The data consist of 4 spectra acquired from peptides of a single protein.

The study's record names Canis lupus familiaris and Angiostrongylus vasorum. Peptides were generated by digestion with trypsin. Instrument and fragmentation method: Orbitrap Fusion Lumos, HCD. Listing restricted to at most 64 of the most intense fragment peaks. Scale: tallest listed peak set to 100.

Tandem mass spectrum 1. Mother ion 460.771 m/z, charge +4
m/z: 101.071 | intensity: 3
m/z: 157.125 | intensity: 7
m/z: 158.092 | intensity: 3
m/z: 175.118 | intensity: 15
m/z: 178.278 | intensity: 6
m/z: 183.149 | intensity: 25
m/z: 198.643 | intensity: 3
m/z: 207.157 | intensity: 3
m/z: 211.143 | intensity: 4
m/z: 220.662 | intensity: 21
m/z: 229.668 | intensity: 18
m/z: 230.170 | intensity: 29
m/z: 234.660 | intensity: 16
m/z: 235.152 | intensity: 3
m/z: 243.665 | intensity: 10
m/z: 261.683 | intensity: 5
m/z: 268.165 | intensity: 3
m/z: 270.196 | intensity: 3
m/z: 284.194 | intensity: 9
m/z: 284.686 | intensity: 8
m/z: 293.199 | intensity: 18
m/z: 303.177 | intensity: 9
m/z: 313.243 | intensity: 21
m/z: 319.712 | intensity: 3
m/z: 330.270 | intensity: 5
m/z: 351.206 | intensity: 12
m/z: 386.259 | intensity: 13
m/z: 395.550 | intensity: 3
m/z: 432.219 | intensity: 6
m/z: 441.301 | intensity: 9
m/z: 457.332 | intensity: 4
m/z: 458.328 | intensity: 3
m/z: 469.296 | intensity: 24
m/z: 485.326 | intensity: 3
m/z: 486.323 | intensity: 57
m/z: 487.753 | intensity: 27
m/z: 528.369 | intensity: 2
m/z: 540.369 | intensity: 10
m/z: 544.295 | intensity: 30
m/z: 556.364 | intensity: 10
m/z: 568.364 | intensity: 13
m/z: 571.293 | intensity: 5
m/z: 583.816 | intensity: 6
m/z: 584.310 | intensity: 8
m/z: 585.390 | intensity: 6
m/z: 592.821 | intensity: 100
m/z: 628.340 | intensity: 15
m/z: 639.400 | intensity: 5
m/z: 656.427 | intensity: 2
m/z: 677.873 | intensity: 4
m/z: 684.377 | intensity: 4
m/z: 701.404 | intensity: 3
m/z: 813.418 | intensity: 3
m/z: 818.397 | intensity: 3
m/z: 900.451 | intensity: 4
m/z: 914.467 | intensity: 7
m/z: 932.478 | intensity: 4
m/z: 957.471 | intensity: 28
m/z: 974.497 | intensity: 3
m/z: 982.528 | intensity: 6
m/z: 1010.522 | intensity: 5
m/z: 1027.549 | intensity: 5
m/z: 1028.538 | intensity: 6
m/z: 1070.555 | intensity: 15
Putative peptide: QK(+229.16)VAPLGSELREGAR
Conf.: 0.99
Identified fragments: y1 175.118; y3 303.177; y4 432.219; y6 701.404; y6(2+) 351.206; y9 974.497; y9(2+) 487.753; y10(2+) 544.295; y11(2+) 592.821; y11(3+) 395.550; y12(2+) 628.340; y13(2+) 677.873; b2 486.323; b2(2+) 243.665; b3 585.390; b3(2+) 293.199; b4 656.427; y1-17 158.092; y5-17 571.293; y6-17 684.377; y7-17 813.418; y8-17 900.451; y9-17 957.471; y10-17 1070.555; y11-18(2+) 583.816; y11-17(2+) 584.310; b2-17 469.296; b2-18(2+) 234.660; b2-17(2+) 235.152; b3-17 568.364; b3-18(2+) 284.194; b3-17(2+) 284.686; b4-17 639.400; b4-18(2+) 319.712; a1 101.071; a2 458.328; int. PL-28 183.149; int. PL 211.143; int. VAP 268.165; int. K(+229.16)V 457.332; int. K(+229.16)VA 528.369; cleaved tag 230.170

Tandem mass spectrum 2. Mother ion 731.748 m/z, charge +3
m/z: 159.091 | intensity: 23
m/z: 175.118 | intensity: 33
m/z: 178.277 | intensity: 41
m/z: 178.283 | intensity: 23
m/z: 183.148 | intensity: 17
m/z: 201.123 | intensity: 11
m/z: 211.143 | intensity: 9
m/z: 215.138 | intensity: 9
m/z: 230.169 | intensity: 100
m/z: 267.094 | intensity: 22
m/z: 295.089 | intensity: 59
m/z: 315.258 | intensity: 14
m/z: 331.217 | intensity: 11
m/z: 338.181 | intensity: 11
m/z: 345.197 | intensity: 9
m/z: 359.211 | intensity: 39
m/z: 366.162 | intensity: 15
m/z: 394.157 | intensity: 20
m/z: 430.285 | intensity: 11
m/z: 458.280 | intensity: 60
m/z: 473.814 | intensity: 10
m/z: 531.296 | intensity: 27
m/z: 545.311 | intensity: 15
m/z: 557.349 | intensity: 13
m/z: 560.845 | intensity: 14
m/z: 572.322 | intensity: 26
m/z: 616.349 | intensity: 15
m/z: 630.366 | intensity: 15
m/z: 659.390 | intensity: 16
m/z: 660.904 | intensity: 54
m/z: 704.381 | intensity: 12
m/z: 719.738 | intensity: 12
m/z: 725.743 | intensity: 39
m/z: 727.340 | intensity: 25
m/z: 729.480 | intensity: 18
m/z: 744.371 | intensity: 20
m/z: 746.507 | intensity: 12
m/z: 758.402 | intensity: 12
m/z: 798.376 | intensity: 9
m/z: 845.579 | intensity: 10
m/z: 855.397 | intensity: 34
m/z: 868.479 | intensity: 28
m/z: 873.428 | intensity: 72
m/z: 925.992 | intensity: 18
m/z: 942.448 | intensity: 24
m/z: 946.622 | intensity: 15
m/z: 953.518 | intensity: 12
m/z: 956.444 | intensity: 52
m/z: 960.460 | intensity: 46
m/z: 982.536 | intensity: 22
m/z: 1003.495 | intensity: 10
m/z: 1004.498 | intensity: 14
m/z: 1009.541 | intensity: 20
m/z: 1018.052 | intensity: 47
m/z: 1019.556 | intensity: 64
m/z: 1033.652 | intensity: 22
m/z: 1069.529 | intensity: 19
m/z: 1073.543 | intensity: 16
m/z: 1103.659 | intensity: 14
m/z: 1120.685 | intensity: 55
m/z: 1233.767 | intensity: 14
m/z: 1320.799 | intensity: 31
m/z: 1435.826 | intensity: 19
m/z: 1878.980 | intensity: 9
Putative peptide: (+229.16)-LDNWDSLSSTVTK(+229.16)LR
Conf.: 0.99
Identified fragments: y1 175.118; y4 746.507; y5 845.579; y6 946.622; y6(2+) 473.814; y7 1033.652; y8 1120.685; y8(2+) 560.845; y9 1233.767; y10 1320.799; y10(2+) 660.904; y11 1435.826; y13(2+) 868.479; y14(2+) 925.992; b2 458.280; b3 572.322; b4 758.402; b5 873.428; b6 960.460; b7 1073.543; b13(2+) 953.518; y4-17 729.480; y8-17 1103.659; b6-18 942.448; a1 315.258; a2 430.285; prec-18(3+) 725.743; int. SL 201.123; imm(W) 159.091; cleaved tag 230.169

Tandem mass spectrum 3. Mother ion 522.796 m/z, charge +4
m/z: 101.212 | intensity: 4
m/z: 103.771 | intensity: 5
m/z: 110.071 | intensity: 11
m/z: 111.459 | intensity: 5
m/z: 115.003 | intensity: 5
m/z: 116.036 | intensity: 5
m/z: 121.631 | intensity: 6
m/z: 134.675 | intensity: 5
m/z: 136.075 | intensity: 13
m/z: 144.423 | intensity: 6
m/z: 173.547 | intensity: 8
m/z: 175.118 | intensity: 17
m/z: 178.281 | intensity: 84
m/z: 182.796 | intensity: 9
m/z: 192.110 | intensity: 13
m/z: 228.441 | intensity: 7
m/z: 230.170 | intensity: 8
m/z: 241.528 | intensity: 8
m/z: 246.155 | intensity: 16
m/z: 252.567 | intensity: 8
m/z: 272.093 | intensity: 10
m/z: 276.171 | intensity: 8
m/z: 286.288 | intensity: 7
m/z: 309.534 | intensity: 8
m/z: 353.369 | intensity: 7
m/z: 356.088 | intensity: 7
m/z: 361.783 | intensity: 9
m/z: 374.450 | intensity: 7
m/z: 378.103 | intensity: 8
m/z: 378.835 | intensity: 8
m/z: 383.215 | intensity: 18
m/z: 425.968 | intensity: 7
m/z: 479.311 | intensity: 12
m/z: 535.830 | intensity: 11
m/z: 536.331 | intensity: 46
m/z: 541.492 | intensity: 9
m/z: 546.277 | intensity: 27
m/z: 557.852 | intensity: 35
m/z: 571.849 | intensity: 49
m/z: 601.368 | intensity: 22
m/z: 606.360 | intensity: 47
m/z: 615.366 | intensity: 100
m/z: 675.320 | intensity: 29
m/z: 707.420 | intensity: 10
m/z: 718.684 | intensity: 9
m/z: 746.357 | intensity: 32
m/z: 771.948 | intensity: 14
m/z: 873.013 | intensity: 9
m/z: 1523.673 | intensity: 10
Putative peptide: (+229.16)-ALK(+229.16)EGGGASLAEYHAR
Conf.: 0.99
Identified fragments: y1 175.118; y2 246.155; y3 383.215; y3(2+) 192.110; y4 546.277; y5 675.320; y6 746.357; b5(2+) 479.311; b7(2+) 536.331; b8(2+) 571.849; b9(2+) 615.366; b11(2+) 707.420; b12(2+) 771.948; b9-18(2+) 606.360; imm(H) 110.071; imm(Y) 136.075; cleaved tag 230.170

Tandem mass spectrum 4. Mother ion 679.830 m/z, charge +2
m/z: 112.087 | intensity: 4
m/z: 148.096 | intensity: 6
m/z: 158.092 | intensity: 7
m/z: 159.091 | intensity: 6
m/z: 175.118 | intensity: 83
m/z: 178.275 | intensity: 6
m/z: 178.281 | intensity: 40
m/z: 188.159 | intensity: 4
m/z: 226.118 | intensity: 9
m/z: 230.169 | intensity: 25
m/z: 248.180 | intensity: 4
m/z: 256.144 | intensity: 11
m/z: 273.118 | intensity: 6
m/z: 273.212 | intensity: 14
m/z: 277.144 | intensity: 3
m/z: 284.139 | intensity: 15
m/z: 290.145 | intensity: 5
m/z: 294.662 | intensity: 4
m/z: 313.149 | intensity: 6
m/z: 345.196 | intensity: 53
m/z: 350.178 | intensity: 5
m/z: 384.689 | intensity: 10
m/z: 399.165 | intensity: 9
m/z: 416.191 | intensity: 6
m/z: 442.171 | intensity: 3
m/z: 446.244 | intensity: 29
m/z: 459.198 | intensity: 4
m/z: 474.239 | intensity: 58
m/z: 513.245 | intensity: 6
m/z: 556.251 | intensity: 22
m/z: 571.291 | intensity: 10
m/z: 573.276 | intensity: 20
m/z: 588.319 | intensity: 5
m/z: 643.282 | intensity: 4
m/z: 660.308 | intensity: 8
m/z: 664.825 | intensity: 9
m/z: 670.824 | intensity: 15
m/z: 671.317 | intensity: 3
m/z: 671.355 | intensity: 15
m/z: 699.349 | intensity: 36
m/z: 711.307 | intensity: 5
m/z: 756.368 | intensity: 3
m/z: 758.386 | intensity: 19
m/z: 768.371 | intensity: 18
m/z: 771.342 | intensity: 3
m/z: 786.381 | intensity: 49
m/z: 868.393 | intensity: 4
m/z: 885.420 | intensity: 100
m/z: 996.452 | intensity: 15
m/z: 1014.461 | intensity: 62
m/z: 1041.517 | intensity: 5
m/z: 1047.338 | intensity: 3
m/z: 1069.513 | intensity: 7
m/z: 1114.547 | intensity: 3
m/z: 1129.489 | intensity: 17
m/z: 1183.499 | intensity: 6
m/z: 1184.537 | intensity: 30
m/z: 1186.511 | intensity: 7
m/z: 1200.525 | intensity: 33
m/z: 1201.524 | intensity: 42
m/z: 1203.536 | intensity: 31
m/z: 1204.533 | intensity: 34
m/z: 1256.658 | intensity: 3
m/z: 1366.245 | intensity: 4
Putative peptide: (+229.16)-DEPQSPWDR
Conf.: 0.99
Identified fragments: y1 175.118; y2 290.145; y4 573.276; y5 660.308; y7 885.420; y8 1014.461; b1 345.196; b2 474.239; b3 571.291; b4 699.349; b5 786.381; b7 1069.513; b8 1184.537; y1-17 158.092; y2-17 273.118; y3-17 459.198; y4-17 556.251; y5-17 643.282; y6-17 771.342; y7-17 868.393; y8-18 996.452; b5-18 768.371; a2 446.244; a4 671.355; a5 758.386; a7 1041.517; prec-18(2+) 670.824; prec-17(2+) 671.317; int. PQ 226.118; int. PW-28 256.144; int. PW 284.139; int. PQS 313.149; int. PWD 399.165; int. PQSPWD 711.307; imm(R-17) 112.087; imm(W) 159.091; cleaved tag 230.169

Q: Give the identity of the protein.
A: Apolipoprotein A-I (APOA1, P02648, Canis lupus).

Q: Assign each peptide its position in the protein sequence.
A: DEPQSPWDR (25-33), LDNWDSLSSTVTKLR (70-84), QKVAPLGSELREGAR (140-154), ALKEGGGASLAEYHAR (203-218).

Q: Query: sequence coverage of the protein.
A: Coverage: 55 of 266 residues, 21%.